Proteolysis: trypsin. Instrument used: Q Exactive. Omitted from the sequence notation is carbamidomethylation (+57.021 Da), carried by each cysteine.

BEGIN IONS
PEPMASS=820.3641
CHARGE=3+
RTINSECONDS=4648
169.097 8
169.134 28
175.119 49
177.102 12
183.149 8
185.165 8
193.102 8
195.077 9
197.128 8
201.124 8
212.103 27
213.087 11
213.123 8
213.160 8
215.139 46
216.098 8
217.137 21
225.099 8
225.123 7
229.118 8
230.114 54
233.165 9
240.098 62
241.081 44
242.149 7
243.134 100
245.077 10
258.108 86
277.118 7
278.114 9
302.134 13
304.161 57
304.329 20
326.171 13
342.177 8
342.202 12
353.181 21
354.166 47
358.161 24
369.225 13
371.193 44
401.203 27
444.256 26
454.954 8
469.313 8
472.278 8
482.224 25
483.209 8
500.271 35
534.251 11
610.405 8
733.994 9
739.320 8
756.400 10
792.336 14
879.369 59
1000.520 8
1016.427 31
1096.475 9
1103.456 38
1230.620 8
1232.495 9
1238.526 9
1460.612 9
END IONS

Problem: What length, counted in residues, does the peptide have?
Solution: 20 residues long.

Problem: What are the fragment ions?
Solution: 175.119 -> y1 | 304.161 -> y2 | 534.251 -> y4 | 792.336 -> y6 | 879.369 -> y7 | 1016.427 -> y8 | 1103.456 -> y9 | 1232.495 -> y10 | 1460.612 -> y12 | 258.108 -> b2 | 371.193 -> b3 | 240.098 -> b2-18 | 241.081 -> b2-17 | 353.181 -> b3-18 | 354.166 -> b3-17 | 482.224 -> b4-18 | 483.209 -> b4-17 | 739.320 -> b6-18 | 1096.475 -> b9-18 | 230.114 -> a2 | 201.124 -> internal-DL-28 | 215.139 -> internal-EL-28 | 225.099 -> internal-SH | 225.123 -> internal-EL-18 | 229.118 -> internal-DL | 243.134 -> internal-EL | 245.077 -> internal-ED | 358.161 -> internal-LED

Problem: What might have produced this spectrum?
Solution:
* QELEQELEDLESHSEETEER [0.99]

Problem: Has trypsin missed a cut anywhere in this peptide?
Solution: There are none.

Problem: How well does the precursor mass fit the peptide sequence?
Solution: The calculated m/z equals 820.3613; accordingly, the error equals +3.5 ppm.

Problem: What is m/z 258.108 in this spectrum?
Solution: The signal at m/z 258.108 corresponds to b2, namely the first 2 residues (QE), charge 1+.